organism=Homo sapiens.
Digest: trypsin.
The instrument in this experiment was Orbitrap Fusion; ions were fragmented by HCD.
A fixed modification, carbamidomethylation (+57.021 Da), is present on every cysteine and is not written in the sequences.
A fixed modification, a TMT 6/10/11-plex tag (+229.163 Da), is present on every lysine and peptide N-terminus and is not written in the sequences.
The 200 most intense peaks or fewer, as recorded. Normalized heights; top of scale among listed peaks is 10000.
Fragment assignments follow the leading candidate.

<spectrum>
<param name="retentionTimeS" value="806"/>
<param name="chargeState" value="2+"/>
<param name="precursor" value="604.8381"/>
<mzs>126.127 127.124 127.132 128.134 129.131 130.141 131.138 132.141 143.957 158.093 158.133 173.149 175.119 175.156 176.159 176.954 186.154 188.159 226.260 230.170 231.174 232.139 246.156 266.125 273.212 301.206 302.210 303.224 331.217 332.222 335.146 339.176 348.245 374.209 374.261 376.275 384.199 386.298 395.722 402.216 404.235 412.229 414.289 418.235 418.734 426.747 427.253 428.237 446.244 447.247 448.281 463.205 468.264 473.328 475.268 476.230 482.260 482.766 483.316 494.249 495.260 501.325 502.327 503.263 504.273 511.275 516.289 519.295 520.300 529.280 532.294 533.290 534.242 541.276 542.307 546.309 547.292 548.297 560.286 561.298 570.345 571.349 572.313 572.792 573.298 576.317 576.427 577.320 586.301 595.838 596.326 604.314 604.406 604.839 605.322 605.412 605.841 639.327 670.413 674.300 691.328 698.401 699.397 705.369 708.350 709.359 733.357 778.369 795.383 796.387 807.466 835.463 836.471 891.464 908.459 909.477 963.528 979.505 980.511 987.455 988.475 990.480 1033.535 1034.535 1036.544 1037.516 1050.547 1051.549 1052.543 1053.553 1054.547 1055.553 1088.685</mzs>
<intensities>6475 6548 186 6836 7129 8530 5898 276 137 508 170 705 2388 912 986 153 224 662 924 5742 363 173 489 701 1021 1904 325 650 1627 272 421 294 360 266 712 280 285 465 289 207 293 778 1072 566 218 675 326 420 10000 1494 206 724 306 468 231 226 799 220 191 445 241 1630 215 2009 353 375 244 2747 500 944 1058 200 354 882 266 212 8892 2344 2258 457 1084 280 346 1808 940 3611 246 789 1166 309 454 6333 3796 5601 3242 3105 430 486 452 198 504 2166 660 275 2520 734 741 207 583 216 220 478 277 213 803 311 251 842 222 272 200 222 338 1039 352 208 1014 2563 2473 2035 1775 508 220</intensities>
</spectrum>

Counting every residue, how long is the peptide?
It contains 9 residues.

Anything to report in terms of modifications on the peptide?
Yes. On the peptide: dehydration on S4.

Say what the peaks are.
175.119: y1 +R; 246.156: y2 +A; 374.209: y3 +Q; 511.275: y4 +H; 639.327: y5 +Q; 708.350: y6 +S(-h2o); 795.383: y7 +S; 908.459: y8 +L; 301.206: b1 +A; 414.289: b2 +L; 501.325: b3 +S; 570.345: b4 +S(-h2o); 698.401: b5 +Q; 835.463: b6 +H; 418.235: b6^2; 963.528: b7 +Q; 482.260: b7^2; 1034.535: b8 +A; 158.093: y1-NH3; 494.249: y4-NH3; 691.328: y6-NH3; 778.369: y7-NH3; 483.316: b3-H2O; 273.212: a1; 386.298: a2; 473.328: a3; 807.466: a6; 595.838: prec-H2O^2; 596.326: prec-NH3^2; 604.839: prec^2; 335.146: internal S(-h2o)QH; 463.205: internal S(-h2o)QHQ; 230.170: whole tag; 126.127: tag reporter; 127.124: tag reporter; 127.132: tag reporter; 128.134: tag reporter; 129.131: tag reporter; 130.141: tag reporter; 131.138: tag reporter; 132.141: tag reporter+i; 231.174: whole tag+i; 302.210: b1+i; 418.734: b6^2+i; 482.766: b7^2+i; 502.327: b3+i; 571.349: b4+i; 709.359: y6+i; 796.387: y7+i; 836.471: b6+i

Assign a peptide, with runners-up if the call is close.
ALSS(-h2o)QHQAR
Match confidence: good, 90%
Other candidates: none

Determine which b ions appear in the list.
b1, b2, b3, b4, b5, b6, b7 and b8.

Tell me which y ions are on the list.
y1, y2, y3, y4, y5, y6, y7 and y8.